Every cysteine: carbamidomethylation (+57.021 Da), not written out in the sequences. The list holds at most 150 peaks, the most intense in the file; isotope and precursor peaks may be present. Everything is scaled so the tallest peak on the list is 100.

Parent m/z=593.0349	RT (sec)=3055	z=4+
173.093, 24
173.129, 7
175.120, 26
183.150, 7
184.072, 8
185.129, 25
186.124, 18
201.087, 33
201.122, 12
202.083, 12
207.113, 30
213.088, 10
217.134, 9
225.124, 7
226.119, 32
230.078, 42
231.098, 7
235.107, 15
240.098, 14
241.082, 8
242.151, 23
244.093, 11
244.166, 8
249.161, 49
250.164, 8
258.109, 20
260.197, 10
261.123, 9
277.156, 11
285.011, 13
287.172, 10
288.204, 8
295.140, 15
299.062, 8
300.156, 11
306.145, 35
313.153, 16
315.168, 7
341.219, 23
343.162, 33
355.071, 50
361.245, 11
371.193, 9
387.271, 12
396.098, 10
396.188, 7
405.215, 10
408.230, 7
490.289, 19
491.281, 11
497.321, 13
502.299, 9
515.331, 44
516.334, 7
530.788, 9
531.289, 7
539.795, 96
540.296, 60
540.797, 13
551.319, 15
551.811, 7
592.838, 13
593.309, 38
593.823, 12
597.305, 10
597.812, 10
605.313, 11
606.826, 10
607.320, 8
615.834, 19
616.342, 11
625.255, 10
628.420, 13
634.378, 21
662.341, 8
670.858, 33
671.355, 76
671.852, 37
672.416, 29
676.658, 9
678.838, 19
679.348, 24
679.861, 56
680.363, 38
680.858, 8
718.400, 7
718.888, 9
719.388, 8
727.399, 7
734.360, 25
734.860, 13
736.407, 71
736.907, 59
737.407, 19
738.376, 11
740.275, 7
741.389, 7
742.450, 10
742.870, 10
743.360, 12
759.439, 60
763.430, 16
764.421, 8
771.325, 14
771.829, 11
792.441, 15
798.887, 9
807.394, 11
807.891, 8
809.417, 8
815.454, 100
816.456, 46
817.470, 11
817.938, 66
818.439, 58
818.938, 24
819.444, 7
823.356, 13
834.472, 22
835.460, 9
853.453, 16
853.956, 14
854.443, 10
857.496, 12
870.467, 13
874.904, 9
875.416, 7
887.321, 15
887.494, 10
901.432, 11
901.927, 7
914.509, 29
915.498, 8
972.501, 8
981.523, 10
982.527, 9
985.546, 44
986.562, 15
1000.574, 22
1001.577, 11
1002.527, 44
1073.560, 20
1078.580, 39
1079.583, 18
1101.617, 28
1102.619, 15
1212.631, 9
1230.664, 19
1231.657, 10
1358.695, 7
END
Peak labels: a2 = 202.083; b2 = 230.078; y2 = 244.166; y4^2 = 249.161; int PQS-18 = 295.140; int PQS = 313.153; a3 = 315.168; y3 = 341.219; b3 = 343.162; y4 = 497.321; y9-18^2 = 530.788; y9-18^2+i = 531.289; y9^2 = 539.795; y9^2+i = 540.296; y9^2+2i = 540.797; y10^2 = 597.305; y10^2+i = 597.812; y5 = 634.378; y11^2 = 678.838; y12-17^2 = 734.360; y12-17^2+i = 734.860; y12^2 = 742.870; y6 = 763.430; y13-17^2 = 798.887; y13^2 = 807.394; y13^2+i = 807.891; y7 = 834.472; y15^2 = 901.432; y15^2+i = 901.927; y8 = 981.523; y8+i = 982.527; y9 = 1078.580; y9+i = 1079.583
Possible sequences:
1. NDIPQSTEQYDPFAEHRPPK | 99%
Mods: none
Chemical formula: C104H153N29O35
Precursor error: +0.9 ppm
Explained intensity: 23%
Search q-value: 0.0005
From protein: Splicing factor 3B subunit 1 (SF3B1, O75533)
Position in protein: 92-111
Neutral mass: 2368.110 Da
Stretches of unproven order: N1-D2, P4-Q5, S6-T7, P19-K20

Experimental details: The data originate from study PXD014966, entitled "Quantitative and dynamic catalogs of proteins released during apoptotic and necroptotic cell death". Sample origin: Homo sapiens. Urea denaturation and sonication, DTT reduction, iodoacetamide alkylation, LysC/trypsin overnight digestion, C18 StageTip cleanup; label-free LC-MS/MS on Orbitrap instruments. Sample conditions: time: 1 h; method: label-free. Digestion protease: trypsin. Ion dissociation was performed by HCD.